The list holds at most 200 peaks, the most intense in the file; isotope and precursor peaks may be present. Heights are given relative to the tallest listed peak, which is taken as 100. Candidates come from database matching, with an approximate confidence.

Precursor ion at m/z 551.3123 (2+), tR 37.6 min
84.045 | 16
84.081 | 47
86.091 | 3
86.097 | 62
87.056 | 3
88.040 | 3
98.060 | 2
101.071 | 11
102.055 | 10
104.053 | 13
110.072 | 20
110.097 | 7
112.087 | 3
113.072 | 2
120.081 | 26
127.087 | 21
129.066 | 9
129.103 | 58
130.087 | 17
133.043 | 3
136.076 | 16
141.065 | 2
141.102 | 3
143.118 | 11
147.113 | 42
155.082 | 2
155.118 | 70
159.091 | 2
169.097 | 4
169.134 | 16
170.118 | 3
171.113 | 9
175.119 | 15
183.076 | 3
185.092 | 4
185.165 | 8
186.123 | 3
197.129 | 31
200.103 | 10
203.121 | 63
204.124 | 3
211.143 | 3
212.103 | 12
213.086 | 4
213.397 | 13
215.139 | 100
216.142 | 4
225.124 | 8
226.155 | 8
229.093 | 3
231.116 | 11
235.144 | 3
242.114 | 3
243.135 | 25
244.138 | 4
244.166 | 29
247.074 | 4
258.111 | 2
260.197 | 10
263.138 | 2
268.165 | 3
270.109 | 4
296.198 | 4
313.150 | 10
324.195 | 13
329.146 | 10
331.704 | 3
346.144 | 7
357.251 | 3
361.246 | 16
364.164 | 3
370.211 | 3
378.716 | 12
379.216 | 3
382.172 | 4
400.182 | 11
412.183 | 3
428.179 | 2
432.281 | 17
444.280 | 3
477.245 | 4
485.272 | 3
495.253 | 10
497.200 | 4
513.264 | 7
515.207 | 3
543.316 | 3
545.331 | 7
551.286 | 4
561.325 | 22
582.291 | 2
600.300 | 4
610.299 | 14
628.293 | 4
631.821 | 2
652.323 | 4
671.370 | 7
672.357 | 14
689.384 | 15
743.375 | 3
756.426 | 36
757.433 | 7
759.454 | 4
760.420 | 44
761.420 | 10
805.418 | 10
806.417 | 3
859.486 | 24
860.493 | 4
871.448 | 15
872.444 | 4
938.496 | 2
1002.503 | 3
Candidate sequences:
  EIVAQEATLK, 99%
Mods: none
Formula: C48H84N12O17
Theoretical neutral mass: 1100.6077 Da
Error: +2.1 ppm
Intensity explained: 47%
Backbone bonds with an ion: 8 of 9
Protein match: Thymosin beta (DPMN_113171, A0A9D4KH13)
Position in protein: 138-147
Species: Dreissena polymorpha
Measured neutral mass: 1100.610 Da
Order not fixed by the main ion series: E1-I2
Ions assigned: 84.045 -> immonium E-H2O, 84.081 -> immonium K-NH3, 86.097 -> immonium L/I, 101.071 -> immonium Q, 102.055 -> a1, 129.103 -> y1-H2O, 130.087 -> y1-NH3, 147.113 -> y1, 215.139 -> a2, 216.142 -> a2 isotope, 225.124 -> b2-H2O, 243.135 -> b2, 244.138 -> b2 isotope, 260.197 -> y2, 324.195 -> b3-H2O, 329.146 -> int(AQE), 361.246 -> y3, 400.182 -> int(AQEA), 432.281 -> y4, 543.316 -> y5-H2O, 561.325 -> y5, 671.370 -> y6-H2O, 672.357 -> y6-NH3, 689.384 -> y6, 760.420 -> y7, 761.420 -> y7 isotope, 859.486 -> y8, 860.493 -> y8 isotope

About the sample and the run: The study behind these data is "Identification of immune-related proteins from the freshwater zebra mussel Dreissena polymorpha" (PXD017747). The sample originates from Dreissena polymorpha. The study looks for immune proteins of the zebra mussel Dreissena polymorpha by exposing pooled hemolymph ex vivo for 4 h to the protozoan Cryptosporidium parvum or to RNA poly I:C (a virus mimic), against unexposed controls. Hemocytes and plasma were analysed separately by label-free shotgun proteomics, with five replicates per condition and compartment. Protein cleavage by trypsin. The experiment used Q Exactive HF as its mass spectrometer.